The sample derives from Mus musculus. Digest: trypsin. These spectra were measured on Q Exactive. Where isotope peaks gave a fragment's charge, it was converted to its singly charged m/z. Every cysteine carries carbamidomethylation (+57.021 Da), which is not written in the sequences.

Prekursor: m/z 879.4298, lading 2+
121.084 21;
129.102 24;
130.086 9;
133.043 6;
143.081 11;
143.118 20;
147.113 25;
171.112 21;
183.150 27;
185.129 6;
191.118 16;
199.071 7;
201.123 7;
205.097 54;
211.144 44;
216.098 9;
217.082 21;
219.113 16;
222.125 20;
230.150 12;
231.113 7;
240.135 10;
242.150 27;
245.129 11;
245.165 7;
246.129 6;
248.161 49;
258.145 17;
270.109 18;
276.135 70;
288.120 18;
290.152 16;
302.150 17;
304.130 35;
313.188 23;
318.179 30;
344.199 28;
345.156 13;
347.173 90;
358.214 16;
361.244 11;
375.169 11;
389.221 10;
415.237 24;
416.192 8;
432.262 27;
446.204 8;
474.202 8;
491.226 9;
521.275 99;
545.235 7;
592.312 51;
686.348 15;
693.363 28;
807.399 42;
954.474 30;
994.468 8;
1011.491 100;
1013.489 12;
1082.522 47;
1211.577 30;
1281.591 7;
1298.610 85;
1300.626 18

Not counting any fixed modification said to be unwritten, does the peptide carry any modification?
Nope.

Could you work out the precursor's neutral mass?
1756.845 Da, from (m/z − 1.00728) × 2.

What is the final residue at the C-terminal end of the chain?
Residue: lysine (K).

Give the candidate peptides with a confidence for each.
AAFGLSEAGFNTACLTK, 99%

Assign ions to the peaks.
147.113,y1
248.161,y2
361.244,y3
521.275,y4
592.312,y5
693.363,y6
807.399,y7
954.474,y8
1011.491,y9
1082.522,y10
1211.577,y11
1298.610,y12
143.081,b2
290.152,b3
347.173,b4
129.102,y1-H2O
130.086,y1-NH3
230.150,y2-H2O
994.468,y9-NH3
1281.591,y12-NH3
143.118,int GL-CO
171.112,int GL
191.118,int AF-CO
199.071,int SE-H2O
201.123,int LS
205.097,int FG
216.098,int NT
217.082,int SE
219.113,int AF
240.135,int GLS-H2O
258.145,int GLS
270.109,int SEA-H2O
276.135,int AFG
288.120,int SEA
318.179,int FGL
375.169,int CLT
389.221,int AFGL
446.204,int TACL
133.043,immonium C(cam)

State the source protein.
Succinate dehydrogenase [ubiquinone] flavoprotein subunit, mitochondrial (Sdha, Q8K2B3), residues 76 to 92.

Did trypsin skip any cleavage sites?
None were missed.